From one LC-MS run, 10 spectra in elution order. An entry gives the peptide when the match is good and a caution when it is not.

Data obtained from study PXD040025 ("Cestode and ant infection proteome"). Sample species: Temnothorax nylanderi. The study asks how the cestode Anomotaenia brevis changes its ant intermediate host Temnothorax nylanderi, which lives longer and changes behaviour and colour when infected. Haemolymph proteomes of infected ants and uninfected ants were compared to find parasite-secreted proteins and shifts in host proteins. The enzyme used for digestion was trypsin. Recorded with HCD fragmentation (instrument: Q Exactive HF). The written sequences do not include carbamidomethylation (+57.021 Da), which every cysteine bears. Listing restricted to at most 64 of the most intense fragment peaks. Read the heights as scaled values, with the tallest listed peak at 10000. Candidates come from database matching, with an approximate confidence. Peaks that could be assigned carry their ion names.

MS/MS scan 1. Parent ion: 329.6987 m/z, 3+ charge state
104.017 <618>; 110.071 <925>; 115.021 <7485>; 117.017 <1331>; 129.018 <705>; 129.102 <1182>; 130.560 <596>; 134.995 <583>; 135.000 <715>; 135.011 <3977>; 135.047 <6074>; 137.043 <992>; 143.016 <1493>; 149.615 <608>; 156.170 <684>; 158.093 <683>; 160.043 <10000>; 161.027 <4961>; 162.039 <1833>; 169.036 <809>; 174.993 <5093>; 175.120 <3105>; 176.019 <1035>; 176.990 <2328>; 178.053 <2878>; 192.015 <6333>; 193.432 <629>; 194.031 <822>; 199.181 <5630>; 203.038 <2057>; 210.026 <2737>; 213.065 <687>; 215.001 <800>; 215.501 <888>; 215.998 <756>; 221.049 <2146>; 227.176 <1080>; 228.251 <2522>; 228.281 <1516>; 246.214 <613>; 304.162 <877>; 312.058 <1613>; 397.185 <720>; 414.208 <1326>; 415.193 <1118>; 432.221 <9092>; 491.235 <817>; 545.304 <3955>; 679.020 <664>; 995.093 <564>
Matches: unknown
Precursor neutral mass: 986.074 Da

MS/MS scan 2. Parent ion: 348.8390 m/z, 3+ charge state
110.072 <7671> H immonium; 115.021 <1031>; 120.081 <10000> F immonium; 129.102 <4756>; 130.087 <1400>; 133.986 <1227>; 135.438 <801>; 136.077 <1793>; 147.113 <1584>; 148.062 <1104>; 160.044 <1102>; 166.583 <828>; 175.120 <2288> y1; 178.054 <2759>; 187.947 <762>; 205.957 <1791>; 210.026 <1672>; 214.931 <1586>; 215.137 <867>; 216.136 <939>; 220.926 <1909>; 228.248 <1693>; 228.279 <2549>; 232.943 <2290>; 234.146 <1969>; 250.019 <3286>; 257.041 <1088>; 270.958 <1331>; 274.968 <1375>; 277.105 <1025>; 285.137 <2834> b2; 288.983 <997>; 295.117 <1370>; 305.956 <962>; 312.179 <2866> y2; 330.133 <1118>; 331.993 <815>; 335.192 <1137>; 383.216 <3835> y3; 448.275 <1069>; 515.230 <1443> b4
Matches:
1. HFTEFAHR | 0.60
Precursor neutral mass: 1043.495 Da

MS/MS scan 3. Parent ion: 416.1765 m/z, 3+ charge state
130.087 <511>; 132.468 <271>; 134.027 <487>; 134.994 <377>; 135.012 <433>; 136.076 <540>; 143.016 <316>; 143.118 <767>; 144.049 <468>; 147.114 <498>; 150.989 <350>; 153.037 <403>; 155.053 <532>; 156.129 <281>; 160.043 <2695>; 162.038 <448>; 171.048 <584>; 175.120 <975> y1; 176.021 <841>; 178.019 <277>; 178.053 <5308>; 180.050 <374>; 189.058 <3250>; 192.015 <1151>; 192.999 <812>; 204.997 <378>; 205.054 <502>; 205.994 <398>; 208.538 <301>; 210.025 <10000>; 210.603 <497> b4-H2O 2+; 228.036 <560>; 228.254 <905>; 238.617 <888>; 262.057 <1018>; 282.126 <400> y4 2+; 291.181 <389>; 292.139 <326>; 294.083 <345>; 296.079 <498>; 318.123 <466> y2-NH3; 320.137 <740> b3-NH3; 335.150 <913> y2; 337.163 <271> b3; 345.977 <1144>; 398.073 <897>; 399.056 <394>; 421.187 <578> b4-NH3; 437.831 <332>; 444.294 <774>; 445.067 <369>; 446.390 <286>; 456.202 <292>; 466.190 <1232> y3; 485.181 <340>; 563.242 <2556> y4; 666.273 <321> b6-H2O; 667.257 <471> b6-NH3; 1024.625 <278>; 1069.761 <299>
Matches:
1. QAHTMDPMCR | 0.90
Precursor neutral mass: 1245.508 Da
Residues whose order the peaks leave open: Q1-H3, T4-D6

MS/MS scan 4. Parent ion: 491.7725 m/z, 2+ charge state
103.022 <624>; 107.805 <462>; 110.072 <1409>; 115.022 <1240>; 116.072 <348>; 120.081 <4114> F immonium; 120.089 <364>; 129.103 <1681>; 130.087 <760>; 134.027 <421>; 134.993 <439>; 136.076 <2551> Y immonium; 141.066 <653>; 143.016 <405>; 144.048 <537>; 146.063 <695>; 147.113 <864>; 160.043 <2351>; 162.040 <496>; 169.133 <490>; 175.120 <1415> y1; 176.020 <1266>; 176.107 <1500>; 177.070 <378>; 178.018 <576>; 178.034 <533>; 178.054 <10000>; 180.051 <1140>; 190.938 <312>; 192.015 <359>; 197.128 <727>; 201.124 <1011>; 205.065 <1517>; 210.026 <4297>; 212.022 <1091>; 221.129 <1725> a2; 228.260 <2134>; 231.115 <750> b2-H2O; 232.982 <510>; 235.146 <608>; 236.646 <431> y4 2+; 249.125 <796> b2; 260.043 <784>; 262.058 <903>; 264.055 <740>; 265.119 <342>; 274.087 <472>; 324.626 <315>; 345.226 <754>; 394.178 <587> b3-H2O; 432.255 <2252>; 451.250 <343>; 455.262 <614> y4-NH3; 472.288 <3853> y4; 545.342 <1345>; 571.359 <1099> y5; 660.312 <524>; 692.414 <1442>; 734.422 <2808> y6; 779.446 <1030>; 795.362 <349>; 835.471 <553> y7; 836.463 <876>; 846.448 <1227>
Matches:
1. FTYVPVTR | 0.90
Precursor neutral mass: 981.530 Da
Residues whose order the peaks leave open: P5-T7
Likely co-fragmented peptide: M[Oxidation]GSFLSVAR, charge 2, m/z 492.25; its peaks: 205.07 (b2) | 345.23 (y3) | 432.26 (y4) | 545.34 (y5) | 692.41 (y6) | 779.45 (y7) | 836.46 (y8)

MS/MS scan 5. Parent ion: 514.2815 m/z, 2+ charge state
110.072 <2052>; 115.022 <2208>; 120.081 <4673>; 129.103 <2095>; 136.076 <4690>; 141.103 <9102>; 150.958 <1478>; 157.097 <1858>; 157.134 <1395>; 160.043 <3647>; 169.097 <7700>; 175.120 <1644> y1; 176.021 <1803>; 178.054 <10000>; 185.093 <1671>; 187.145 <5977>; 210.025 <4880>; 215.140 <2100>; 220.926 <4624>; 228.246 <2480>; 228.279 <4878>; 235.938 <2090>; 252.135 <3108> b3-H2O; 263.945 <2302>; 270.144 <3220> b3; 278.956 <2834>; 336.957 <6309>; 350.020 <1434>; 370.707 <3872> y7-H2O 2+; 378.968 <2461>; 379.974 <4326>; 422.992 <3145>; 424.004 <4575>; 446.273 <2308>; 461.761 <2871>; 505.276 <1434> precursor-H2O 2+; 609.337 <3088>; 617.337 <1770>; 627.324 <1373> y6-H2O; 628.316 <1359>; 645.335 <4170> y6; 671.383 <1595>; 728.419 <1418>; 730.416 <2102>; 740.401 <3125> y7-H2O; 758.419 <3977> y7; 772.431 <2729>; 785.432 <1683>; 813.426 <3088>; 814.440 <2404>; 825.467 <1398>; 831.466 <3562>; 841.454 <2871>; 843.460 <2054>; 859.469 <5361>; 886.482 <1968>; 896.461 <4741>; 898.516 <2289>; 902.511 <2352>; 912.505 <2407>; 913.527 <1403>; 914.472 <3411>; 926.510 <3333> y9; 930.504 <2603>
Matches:
1. TPALNGALDR | 0.65
Precursor neutral mass: 1026.548 Da

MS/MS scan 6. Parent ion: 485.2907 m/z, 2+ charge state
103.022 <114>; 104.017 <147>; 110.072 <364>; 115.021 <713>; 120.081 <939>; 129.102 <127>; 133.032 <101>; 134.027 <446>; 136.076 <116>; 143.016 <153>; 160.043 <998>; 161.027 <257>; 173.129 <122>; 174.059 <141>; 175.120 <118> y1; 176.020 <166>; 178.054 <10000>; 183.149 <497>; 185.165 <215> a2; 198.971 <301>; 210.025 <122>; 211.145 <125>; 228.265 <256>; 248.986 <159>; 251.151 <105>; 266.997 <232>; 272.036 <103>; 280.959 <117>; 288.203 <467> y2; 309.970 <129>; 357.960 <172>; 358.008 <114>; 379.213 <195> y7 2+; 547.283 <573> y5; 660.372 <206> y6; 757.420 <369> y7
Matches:
1. LVPISGDIR | 0.85
Precursor neutral mass: 968.567 Da
Residues whose order the peaks leave open: L1-V2, S5-D7

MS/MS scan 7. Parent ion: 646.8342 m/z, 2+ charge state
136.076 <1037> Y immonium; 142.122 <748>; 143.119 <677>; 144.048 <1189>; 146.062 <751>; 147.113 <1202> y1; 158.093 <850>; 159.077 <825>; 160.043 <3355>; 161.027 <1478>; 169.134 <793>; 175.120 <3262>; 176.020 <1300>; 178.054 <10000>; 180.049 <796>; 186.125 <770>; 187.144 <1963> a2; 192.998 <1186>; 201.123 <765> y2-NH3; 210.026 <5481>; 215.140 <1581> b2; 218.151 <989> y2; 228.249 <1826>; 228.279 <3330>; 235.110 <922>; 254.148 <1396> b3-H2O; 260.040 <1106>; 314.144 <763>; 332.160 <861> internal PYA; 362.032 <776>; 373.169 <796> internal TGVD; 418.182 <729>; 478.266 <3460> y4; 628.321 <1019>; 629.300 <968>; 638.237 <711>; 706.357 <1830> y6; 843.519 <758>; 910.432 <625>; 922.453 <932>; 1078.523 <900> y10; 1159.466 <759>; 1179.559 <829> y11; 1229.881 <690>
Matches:
1. ITGVDTPMPYAK | 0.90
Precursor neutral mass: 1291.654 Da
Residues whose order the peaks leave open: G3-T6, P7-M8, P9-Y10

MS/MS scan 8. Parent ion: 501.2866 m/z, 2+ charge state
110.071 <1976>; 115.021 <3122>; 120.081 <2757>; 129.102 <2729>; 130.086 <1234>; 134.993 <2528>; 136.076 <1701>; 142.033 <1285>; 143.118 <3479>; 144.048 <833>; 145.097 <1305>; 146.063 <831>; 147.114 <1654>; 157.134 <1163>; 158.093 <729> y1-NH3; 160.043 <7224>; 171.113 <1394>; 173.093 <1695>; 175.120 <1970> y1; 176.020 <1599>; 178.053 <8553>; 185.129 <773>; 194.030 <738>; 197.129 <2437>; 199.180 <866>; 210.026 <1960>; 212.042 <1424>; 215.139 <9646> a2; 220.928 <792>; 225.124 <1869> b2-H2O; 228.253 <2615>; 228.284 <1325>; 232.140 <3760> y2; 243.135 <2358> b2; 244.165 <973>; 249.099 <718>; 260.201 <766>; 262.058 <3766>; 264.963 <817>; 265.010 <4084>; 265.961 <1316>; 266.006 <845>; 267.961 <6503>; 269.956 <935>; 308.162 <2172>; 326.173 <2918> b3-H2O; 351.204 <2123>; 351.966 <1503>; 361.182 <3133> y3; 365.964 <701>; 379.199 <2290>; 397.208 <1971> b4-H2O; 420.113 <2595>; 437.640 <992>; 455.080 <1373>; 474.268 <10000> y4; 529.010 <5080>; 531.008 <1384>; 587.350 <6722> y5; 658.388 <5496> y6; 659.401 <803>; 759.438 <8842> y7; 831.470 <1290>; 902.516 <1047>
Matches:
1. ELTAIIEGR | 0.99
Precursor neutral mass: 1000.559 Da
Residues whose order the peaks leave open: E1-L2

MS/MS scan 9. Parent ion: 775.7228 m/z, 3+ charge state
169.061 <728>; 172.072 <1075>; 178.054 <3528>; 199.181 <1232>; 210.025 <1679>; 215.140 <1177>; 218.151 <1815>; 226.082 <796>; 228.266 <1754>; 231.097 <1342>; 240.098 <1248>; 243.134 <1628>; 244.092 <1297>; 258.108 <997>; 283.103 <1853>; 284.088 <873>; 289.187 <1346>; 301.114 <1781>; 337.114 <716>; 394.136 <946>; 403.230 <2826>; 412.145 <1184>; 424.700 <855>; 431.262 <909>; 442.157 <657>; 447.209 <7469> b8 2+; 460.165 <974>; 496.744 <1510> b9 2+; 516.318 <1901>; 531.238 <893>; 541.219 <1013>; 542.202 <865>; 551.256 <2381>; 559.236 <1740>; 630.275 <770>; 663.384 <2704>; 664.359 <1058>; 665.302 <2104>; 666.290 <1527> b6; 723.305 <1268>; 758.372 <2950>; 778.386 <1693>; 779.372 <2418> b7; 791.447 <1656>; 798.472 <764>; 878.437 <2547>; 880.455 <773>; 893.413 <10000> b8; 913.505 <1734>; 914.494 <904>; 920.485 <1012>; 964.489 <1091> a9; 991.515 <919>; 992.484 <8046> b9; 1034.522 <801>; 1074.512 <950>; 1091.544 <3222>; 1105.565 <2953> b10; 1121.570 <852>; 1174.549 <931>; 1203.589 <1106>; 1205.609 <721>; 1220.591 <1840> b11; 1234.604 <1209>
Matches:
1. DMGAKYLNVLDVDSRLDCLK | 0.30
Precursor neutral mass: 2324.147 Da

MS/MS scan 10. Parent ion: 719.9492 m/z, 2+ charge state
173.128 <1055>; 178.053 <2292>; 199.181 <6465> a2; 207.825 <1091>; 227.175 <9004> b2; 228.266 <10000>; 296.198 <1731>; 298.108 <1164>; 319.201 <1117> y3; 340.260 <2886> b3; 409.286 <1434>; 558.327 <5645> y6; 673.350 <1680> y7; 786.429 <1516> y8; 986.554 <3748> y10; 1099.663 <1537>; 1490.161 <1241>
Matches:
1. ILLISILDPAATAK | 0.99
Precursor neutral mass: 1437.884 Da
Residues whose order the peaks leave open: S5-I6, P9-A11, T12-K14